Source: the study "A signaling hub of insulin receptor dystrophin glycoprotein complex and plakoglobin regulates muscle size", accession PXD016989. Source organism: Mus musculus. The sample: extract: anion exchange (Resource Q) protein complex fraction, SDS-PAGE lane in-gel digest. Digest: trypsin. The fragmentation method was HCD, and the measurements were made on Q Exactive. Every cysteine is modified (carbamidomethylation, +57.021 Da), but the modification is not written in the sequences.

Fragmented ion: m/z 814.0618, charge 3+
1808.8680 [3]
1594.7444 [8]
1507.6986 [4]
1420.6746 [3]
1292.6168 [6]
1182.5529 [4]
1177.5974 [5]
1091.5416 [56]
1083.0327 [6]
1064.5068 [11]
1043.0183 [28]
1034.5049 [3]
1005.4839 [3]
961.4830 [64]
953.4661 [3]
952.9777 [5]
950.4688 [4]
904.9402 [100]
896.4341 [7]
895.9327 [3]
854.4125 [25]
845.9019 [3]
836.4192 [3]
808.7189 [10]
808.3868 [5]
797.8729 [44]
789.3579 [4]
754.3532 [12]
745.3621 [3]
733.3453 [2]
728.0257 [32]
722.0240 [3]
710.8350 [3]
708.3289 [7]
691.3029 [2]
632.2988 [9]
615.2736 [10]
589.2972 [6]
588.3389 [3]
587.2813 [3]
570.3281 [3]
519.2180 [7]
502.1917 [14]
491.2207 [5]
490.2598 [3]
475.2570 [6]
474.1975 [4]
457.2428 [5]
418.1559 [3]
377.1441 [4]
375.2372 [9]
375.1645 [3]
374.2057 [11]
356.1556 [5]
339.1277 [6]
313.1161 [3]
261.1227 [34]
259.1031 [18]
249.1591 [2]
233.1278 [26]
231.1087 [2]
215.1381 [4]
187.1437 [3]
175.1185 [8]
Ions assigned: 175.1185 y1; 187.1437 int IT-CO; 215.1381 int IT; 231.1087 a3; 233.1278 int PY-CO; 259.1031 b3; 261.1227 int PY; 339.1277 b4-NH3; 356.1556 b4; 374.2057 int PYI; 375.1645 int NPY; 375.2372 y3; 418.1559 int SSQD; 490.2598 y4; 491.2207 a5; 502.1917 b5-NH3; 519.2180 b5; 588.3389 int PYITL; 589.2972 y9 2+; 615.2736 b6-NH3; 632.2988 b6; 691.3029 y5-NH3; 708.3289 y5; 710.8350 y11 2+; 728.0257 y18 3+; 733.3453 b7; 745.3621 y12-H2O 2+; 754.3532 y12 2+; 789.3579 y13-NH3 2+; 797.8729 y13 2+; 808.3868 precursor-NH3 3+; 808.7189 precursor-NH3 3+ 13C; 836.4192 y6; 845.9019 y14-NH3 2+; 854.4125 y14 2+; 895.9327 y15-H2O 2+; 896.4341 y15-NH3 2+; 904.9402 y15 2+; 950.4688 y7; 952.9777 y16-NH3 2+; 961.4830 y16 2+; 1034.5049 y17-NH3 2+; 1043.0183 y17 2+; 1064.5068 y8; 1083.0327 y18-NH3 2+; 1091.5416 y18 2+; 1177.5974 y9; 1292.6168 y10; 1420.6746 y11; 1507.6986 y12; 1594.7444 y13; 1808.8680 y15
Peptide matches:
* SGNPYITLSSQDINNKW(+31.99)DTVR | good, 90%
Calculated monoisotopic mass: 2439.1666 Da; Error: -1.3 ppm; Intensity explained: 94%; Bonds covered: 17 of 20; Protein's organism: Mus musculus; Residues whose order the peaks leave open: S1-N3, T19-V20